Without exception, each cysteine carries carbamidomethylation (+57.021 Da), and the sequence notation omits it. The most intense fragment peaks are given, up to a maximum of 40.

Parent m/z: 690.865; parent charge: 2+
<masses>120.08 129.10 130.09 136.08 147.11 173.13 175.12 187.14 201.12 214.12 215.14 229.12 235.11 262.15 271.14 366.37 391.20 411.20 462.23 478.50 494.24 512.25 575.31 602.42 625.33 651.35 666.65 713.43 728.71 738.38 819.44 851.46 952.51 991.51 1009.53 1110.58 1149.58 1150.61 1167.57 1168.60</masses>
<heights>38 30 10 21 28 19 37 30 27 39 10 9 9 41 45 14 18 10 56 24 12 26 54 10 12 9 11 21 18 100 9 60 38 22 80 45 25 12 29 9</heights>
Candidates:
1. (carb)-GLGTGTLYIAESR (confident, 99%)
Matched intensity: 67%
Protein: Methylosome subunit pICln (CLNS1A, P54105)
Protein's organism: Homo sapiens
Order taken from the database: G1-L2
Fragment assignments: imm(Y) 136.08; y1 175.12; int. TL-CO 187.14; b2 214.12; int. TL 215.14; y2 262.15; b3 271.14; y3 391.20; b5-H2O 411.20; y4 462.23; b6-H2O 512.25; y5 575.31; b7-H2O 625.33; y6 738.38; y7 851.46; y8 952.51; y9 1009.53; y10 1110.58; y11-H2O 1149.58

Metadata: The sample material stems from Homo sapiens. Sample details: run type: fraction series; strain: HEK293; material: cells; dose: 25 µg peptide; fraction: 01. Enzyme used for proteolysis: trypsin. Tandem mass spectra were obtained by HCD.